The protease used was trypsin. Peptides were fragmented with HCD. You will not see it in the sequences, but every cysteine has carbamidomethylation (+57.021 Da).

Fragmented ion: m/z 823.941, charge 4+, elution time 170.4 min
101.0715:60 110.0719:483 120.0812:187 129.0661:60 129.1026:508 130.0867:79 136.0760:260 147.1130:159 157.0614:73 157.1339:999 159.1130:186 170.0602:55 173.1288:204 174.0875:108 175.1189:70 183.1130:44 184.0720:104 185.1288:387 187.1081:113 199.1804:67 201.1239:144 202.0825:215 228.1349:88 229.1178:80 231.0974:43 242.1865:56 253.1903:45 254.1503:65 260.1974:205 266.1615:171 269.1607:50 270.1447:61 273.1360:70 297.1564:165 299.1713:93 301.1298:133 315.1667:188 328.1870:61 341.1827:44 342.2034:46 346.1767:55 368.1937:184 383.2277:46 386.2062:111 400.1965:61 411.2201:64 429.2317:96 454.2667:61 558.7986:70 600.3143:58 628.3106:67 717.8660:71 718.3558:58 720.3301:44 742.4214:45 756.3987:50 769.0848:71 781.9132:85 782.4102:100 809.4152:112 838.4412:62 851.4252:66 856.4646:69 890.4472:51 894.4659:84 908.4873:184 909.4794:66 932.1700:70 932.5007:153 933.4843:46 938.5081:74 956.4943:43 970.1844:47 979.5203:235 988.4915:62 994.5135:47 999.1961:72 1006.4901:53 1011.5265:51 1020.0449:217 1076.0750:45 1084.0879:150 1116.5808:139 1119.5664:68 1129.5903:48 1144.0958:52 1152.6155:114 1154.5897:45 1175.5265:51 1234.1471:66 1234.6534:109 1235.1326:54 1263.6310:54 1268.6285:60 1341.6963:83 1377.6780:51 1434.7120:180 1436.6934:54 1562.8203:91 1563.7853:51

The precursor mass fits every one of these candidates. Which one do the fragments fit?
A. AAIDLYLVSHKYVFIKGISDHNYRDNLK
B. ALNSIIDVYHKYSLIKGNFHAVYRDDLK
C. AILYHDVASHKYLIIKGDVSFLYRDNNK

B. Matched b and y ions per candidate: 3 for A, 23 for B and 5 for C.

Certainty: almost certain
Explained peaks:
* 157.13 = a2
* 129.10 = y1-H2O
* 110.07 = immonium H
* 185.13 = b2
* 136.08 = immonium Y
* 979.52 = y8
* 1020.04 = y17^2+
* 202.08 = internal NS
* 260.20 = y2
* 173.13 = internal SI-CO
* 315.17 = y5-NH3^2+
* 120.08 = immonium F
* 368.19 = b4-H2O
* 908.49 = y7
* 1434.71 = y12
* 266.16 = internal HK
* 147.11 = y1
* 932.50 = y23^3+ isotope
* 1084.09 = y18^2+
* 201.12 = internal SI
* 1116.58 = y9
* 301.13 = internal YH
* 1152.62 = y19^2+
* 809.42 = y6
* 386.21 = b4
* 1234.65 = y20^2+ isotope
* 174.09 = internal NS-CO
* 184.07 = internal NS-H2O
* 782.41 = y13^2+ isotope
* 429.23 = internal SIID
* 299.17 = b3
* 1562.82 = y13
* 228.13 = internal LN
* 781.91 = y13^2+
* 894.47 = y22^3+
* 229.12 = internal ID
* 130.09 = y1-NH3
* 938.51 = y16^2+
* 717.87 = y12^2+
* 932.17 = y23^3+
* 558.80 = y9^2+
* 273.14 = internal YH-CO
* 1234.15 = y20^2+
* 838.44 = y14^2+
* 400.20 = internal VYH
* 328.19 = internal IDV
* 242.19 = y2-H2O
* 1144.10 = y19-NH3^2+
* 1377.68 = y11
* 1011.53 = y17-NH3^2+
* 342.20 = internal IID
* 183.11 = internal SI-H2O